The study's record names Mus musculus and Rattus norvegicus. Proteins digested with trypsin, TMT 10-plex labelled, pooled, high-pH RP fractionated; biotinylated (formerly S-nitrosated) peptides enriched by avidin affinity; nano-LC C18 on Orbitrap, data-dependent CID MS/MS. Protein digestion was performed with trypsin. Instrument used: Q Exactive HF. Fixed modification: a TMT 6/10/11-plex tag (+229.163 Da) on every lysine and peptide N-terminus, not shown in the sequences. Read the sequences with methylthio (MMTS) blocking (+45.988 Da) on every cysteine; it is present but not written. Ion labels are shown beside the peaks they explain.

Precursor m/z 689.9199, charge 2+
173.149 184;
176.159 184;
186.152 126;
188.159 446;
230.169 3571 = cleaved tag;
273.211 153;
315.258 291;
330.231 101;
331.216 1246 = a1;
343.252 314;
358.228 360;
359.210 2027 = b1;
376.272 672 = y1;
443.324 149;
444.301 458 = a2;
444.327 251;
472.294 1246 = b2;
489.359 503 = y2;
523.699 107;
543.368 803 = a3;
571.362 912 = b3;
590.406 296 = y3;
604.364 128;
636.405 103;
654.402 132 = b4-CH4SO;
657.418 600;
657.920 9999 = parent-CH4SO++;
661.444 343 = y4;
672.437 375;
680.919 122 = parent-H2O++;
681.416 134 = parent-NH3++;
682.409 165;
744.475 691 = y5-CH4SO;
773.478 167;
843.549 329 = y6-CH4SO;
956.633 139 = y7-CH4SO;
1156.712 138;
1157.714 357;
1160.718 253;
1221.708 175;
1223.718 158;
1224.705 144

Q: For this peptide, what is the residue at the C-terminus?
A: Lysine (K)

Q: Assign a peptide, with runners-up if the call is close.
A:
  ELVM(ox)ATLK, 0.99